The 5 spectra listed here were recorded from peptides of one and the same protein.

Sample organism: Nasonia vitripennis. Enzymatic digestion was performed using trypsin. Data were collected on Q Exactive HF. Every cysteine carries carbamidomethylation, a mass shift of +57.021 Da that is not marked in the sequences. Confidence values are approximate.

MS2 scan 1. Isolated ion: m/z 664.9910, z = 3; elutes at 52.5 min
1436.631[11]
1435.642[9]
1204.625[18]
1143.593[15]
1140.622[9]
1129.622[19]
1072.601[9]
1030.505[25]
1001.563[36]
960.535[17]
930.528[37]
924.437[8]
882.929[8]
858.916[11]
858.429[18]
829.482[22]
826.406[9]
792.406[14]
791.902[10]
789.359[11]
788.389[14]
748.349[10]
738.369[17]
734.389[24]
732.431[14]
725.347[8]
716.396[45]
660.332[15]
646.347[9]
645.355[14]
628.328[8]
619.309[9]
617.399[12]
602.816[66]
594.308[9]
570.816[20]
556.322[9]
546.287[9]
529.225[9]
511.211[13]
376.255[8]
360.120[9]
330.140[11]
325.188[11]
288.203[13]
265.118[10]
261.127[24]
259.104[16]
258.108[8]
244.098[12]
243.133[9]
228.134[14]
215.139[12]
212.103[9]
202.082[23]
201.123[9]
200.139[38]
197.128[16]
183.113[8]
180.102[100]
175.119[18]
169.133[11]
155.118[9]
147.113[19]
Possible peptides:
  LM(ox)QEGVDPM(ox)DLDQLTKK, 0.99
Fragment assignments:
602.816 y10++
261.127 b2
570.816 y10-CH4SO++
147.113 y1
1204.625 y10
960.535 y8
738.369 y13++
197.128 b2-CH4SO
660.332 y11++
732.431 y6
617.399 y5
325.188 b3-CH4SO
360.120 internal DPM(ox)
1140.622 y10-CH4SO
594.308 y10-NH3++
628.328 y11-CH4SO++
376.255 y3
725.347 b7-CH4SO
Looks chimeric with: NSGAATIAVEELR [z=2] - y1 175.119, b2 202.082, b3 259.104, y2 288.203, b4 330.140, y4 546.287, y5 645.355, y6 716.396, y7 829.482, y8 930.528, y9 1001.563, y10 1072.601, y11 1129.622

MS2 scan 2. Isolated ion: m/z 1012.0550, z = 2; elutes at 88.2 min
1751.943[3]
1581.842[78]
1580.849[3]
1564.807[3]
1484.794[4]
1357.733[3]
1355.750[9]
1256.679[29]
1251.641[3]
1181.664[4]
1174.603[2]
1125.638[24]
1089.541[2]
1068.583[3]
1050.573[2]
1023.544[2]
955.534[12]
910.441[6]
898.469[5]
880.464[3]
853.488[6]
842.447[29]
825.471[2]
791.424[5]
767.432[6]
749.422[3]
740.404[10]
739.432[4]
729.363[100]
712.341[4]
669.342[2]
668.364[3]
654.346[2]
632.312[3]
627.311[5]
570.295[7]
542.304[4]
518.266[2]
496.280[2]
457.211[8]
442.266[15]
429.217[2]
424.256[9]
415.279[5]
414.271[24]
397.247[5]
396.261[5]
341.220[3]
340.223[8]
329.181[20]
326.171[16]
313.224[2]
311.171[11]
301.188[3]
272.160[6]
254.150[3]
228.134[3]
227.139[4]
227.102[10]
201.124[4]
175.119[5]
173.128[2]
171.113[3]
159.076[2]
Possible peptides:
  TGLGLPEVMLGLLPGGGGTQR, 0.99
Fragment assignments:
729.363 y8
1581.842 y16
842.447 y9
1256.679 y13
414.271 a5
1125.638 y12
329.181 b4
326.171 internal PEV
442.266 b5
955.534 y10
311.171 b4-H2O
227.102 internal PE
1355.750 y14
424.256 b5-H2O
457.211 internal PEVM
570.295 internal PEVML
767.432 b8
272.160 b3
175.119 y1
791.424 y16++
898.469 b9
1484.794 y15
739.432 a8
1181.664 b12
712.341 y8-NH3
632.312 y7
301.188 a4
254.150 b3-H2O
668.364 b7
880.464 b9-H2O
228.134 internal GLG
171.113 internal GL
341.220 internal GLGL
749.422 b8-H2O
1068.583 b11
1751.943 y18
1564.807 y16-NH3
1050.573 b11-H2O
518.266 y5
159.076 b2

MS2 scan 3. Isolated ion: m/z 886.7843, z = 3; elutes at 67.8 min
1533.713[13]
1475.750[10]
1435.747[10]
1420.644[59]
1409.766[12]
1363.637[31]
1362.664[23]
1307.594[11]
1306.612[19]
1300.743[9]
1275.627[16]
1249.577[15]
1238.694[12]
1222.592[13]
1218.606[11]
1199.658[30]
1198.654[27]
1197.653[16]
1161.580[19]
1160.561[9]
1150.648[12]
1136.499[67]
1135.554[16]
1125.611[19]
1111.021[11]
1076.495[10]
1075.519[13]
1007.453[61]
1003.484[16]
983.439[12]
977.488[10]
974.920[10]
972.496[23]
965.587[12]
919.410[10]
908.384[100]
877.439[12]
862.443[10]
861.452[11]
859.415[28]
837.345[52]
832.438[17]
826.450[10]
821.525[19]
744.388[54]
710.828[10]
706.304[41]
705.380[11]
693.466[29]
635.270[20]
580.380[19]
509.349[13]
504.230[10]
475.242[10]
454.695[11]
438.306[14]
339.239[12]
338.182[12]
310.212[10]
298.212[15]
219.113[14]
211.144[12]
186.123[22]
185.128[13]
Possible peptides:
  KPIVAAIQGSCLGGGLEVAMACHYR, 0.99
Fragment assignments:
908.384 y7
1136.499 y9
1007.453 y8
1420.644 y13
837.345 y6
706.304 y5
1363.637 y12
693.466 b7
635.270 y4
821.525 b8
580.380 b6
1306.612 y11
1125.611 b11
1249.577 y10
438.306 b4
1533.713 y14
509.349 b5
339.239 b3
338.182 y2
965.587 b10
211.144 b4-NH3++
983.439 y18++
1238.694 b12
1409.766 b15
705.380 b15++
454.695 y7++
1111.021 y21++
826.450 b17++
919.410 y17++
475.242 y3
310.212 internal PIV
974.920 y18-NH3++
710.828 y13++
504.230 y8++
1160.561 y22++
Looks chimeric with: AIIISGGPSSVYAVDAPR [z=2] - b2 185.128, b3 298.212, y12 1218.606, y13 1275.627, y14 1362.664, y15 1475.750

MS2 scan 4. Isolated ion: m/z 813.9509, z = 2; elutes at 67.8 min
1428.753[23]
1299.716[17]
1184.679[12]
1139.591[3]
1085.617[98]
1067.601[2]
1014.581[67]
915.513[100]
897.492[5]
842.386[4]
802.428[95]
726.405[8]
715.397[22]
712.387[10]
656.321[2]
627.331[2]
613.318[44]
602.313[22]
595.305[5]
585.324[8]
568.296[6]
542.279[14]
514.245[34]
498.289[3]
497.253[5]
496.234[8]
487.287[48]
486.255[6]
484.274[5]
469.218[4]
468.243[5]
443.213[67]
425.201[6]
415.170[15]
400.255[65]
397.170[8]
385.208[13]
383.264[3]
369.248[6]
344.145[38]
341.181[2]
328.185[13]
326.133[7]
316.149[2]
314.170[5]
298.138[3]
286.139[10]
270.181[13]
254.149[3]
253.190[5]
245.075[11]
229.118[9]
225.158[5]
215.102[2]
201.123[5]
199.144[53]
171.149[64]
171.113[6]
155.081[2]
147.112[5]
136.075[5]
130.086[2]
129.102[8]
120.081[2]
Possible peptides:
  VVEDVAVISIDSPGVK, 0.99
Fragment assignments:
915.513 y9
1085.617 y11
802.428 y8
443.213 b4
1014.581 y10
400.255 y4
171.149 a2
199.144 b2
487.287 y5
613.318 b6
344.145 internal VED
1428.753 y14
715.397 y7
602.313 y6
1299.716 y13
542.279 b5
328.185 b3
270.181 internal VAV
385.208 internal DVAV
1184.679 y12
245.075 internal ED
712.387 b7
286.139 internal DVA
229.118 internal VE
129.102 y1-H2O
585.324 a6
326.133 internal VED-H2O
171.113 internal VA
425.201 b4-H2O
147.112 y1
595.305 b6-H2O
201.123 internal IS
254.149 internal PGV
298.138 internal SID-H2O
383.264 internal VAVI
215.102 internal DV
316.149 internal SID
341.181 internal SPGV
130.086 y1-NH3
1067.601 y11-H2O
155.081 internal PG

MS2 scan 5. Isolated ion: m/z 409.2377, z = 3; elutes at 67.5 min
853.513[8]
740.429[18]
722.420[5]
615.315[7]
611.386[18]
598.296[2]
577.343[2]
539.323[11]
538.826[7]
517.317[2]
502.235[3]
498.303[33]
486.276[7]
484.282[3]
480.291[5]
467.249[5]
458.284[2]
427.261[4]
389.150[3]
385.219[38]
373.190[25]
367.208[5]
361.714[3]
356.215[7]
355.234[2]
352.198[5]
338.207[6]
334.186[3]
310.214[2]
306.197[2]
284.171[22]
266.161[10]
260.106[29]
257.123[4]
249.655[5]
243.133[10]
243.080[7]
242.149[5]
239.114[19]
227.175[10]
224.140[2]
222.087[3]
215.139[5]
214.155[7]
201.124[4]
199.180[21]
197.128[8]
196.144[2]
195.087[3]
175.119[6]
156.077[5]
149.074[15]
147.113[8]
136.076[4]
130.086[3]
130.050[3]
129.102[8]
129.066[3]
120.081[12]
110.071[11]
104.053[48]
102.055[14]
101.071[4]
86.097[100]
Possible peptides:
  MQLLEIITHK, 0.99
Fragment assignments:
86.097 imm L/I
104.053 imm M
385.219 y3
498.303 y4
260.106 b2
373.190 b3
284.171 y2
199.180 internal LL-CO
239.114 internal TH
740.429 y6
611.386 y5
102.055 imm E
110.071 imm H
539.323 y9-NH3++
227.175 internal LL
266.161 y2-H2O
243.133 internal LE
147.113 y1
129.102 y1-H2O
197.128 internal IT-H2O
853.513 y7
214.155 internal QL-CO
538.826 y9-H2O++
486.276 b4
243.080 b2-NH3
615.315 b5
356.215 internal LLE
338.207 internal LLE-H2O
480.291 y4-H2O
722.420 y6-H2O
249.655 y4++
215.139 internal IT
352.198 internal ITH
367.208 y3-H2O
242.149 internal QL
101.071 imm Q
427.261 y7++
130.086 y1-NH3
361.714 y6-H2O++
334.186 internal ITH-H2O
598.296 b5-NH3
355.234 internal QLL
306.197 y5++

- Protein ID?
  Trifunctional enzyme subunit alpha, mitochondrial (A0A7M7GF85).

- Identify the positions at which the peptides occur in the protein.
  VVEDVAVISIDSPGVK (46-61), KPIVAAIQGSCLGGGLEVAMACHYR (136-160), TGLGLPEVMLGLLPGGGGTQR (168-188), MQLLEIITHK (508-517), LMQEGVDPMDLDQLTKK (563-579).

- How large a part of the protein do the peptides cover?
  89 of the 765 residues, or 12%.